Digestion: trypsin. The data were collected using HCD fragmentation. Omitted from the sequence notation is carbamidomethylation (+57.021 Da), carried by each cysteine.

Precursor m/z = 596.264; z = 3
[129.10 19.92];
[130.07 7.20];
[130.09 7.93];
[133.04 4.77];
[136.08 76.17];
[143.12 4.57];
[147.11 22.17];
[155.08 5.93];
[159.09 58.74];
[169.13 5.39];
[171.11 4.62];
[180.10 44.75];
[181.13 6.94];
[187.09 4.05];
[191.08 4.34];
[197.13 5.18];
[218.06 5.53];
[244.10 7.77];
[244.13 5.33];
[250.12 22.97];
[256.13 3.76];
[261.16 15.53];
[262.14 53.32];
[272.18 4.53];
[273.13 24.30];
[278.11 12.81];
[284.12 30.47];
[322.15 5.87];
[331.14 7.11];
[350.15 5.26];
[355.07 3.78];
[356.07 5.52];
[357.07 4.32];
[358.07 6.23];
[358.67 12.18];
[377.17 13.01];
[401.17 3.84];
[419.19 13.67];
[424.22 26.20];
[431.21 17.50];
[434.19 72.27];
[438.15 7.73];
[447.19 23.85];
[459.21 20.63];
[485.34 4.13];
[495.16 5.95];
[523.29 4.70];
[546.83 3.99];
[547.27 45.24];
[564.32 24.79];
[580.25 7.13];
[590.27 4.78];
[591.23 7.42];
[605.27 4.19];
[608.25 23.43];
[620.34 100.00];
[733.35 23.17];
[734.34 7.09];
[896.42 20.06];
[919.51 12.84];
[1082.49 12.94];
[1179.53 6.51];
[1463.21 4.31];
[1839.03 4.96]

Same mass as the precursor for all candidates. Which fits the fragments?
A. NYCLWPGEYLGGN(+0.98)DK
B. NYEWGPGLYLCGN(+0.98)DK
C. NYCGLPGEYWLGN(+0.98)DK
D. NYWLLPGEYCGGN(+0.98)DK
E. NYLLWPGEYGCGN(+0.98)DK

C
Number of matched b and y ions: 7 for A, 5 for B, 14 for C, 5 for D and 5 for E.

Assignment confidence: 99%
Fragment ions:
- imm(Y), 136.08
- y4, 434.19
- imm(W), 159.09
- y2, 262.14
- y5, 547.27
- PGE internal, 284.12
- PGEY internal, 447.19
- b5, 608.25
- y6, 733.35
- a2, 250.12
- y1, 147.11
- y7, 896.42
- y1-18, 129.10
- y3, 377.17
- y9, 1082.49
- b2, 278.11
- y6-17^2+, 358.67
- y1-17, 130.09
- b3, 438.15
- b5-17, 591.23
- a5, 580.25
- CGL internal, 331.14
- y10, 1179.53
- b4, 495.16
- PG internal, 155.08
- YW-28 internal, 322.15
- CG internal, 218.06
- y2-18, 244.13
- YW internal, 350.15
- y10^2+, 590.27
- imm(C(cam)), 133.04
- GL internal, 171.11
- GL-28 internal, 143.12